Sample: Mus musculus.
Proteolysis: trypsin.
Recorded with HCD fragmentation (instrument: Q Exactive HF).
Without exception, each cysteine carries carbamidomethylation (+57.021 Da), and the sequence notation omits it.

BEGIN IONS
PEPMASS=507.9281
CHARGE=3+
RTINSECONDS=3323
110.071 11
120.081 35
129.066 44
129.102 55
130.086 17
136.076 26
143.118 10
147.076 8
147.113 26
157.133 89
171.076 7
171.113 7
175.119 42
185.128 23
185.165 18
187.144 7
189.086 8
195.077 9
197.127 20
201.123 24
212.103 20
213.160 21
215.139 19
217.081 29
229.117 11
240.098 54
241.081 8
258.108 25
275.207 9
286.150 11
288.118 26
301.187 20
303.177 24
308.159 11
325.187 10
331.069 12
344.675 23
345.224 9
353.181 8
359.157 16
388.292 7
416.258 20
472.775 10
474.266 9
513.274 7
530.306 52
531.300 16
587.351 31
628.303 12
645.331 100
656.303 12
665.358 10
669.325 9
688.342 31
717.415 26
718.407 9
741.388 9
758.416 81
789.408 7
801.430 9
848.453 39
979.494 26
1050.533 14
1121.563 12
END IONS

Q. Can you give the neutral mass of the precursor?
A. The calculation (m/z − 1.00728) × 3 returns 1520.762 Da.

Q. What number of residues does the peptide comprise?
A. Residues: 14.

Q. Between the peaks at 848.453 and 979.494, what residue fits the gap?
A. The match is methionine (M): gap 131.041, residue mass 131.040.

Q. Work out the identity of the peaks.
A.
y1	147.113
y2	275.207
y3	388.292
y6	717.415
y7	848.453
y8	979.494
y9	1050.533
y10	1121.563
y12(2+)	669.325
b2	185.128
y1-18	129.102
y1-17	130.086
b7-18	656.303
a2	157.133
int. DAA	258.108
int. TDA	288.118
int. TDAA	359.157

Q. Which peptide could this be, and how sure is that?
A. AITDAAMMAEELKK
Probability correct: 99%

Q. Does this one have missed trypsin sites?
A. 1, on the C-terminal side of K13.

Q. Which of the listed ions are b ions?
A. b2.